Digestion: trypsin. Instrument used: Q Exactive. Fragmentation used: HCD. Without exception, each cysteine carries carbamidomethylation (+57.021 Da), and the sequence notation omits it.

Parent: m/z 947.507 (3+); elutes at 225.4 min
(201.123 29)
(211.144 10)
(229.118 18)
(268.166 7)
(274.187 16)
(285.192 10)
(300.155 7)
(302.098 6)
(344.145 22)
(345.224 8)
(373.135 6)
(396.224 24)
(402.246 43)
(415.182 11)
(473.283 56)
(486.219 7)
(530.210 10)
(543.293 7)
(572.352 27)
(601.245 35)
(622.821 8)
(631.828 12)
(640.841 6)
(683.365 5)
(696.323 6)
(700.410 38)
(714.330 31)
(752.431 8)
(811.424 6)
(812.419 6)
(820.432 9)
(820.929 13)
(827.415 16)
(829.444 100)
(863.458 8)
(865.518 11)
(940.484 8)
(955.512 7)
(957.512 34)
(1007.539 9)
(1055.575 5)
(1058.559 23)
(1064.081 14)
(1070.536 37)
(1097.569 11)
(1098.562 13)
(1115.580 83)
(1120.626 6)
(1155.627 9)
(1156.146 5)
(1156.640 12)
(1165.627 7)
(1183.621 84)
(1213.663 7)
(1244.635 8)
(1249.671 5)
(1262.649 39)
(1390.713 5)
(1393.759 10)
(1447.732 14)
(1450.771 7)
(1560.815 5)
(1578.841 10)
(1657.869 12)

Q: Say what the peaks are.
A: b11 at 1183.62 | y11 at 1115.58 | y5 at 473.28 | y4 at 402.25 | y12 at 1262.65 | y7 at 700.41 | b10 at 1070.54 | b6 at 601.25 | y9 at 957.51 | b7 at 714.33 | a2 at 201.12 | y6 at 572.35 | internal-PLGQ at 396.22 | y10 at 1058.56 | b3 at 344.15 | b2 at 229.12 | y2 at 274.19 | b8 at 827.42 | y20++ at 1064.08 | y14 at 1447.73 | y16-NH3++ at 820.93 | y11-NH3 at 1098.56 | y16 at 1657.87 | y12++ at 631.83 | y22++ iso1 at 1156.64 | y11-H2O at 1097.57 | b4 at 415.18 | b13 at 1393.76 | b5 at 530.21 | b15 at 1578.84 | internal-IP at 211.14 | y19++ at 1007.54 | y16-H2O++ at 820.43 | a11 at 1155.63 | y9-NH3 at 940.48 | y3 at 345.22 | y12-H2O++ at 622.82 | b16++ at 863.46 | y12-H2O at 1244.64 | internal-PLGQF at 543.29 | b9 at 955.51 | b14 at 1450.77 | internal-PLG at 268.17 | internal-LDA at 300.16 | y23++ at 1213.66 | y21++ at 1120.63 | internal-DAD at 302.10 | b7-H2O at 696.32 | b12++ at 640.84 | y8-NH3 at 812.42 | internal-DADA at 373.14 | y15 at 1560.82 | y22++ at 1156.15 | y20-NH3++ at 1055.58 | y13 at 1390.71

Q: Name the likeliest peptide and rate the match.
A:
#1 DLDADAILKDIPLGQFGTQEQVAGAVR	90%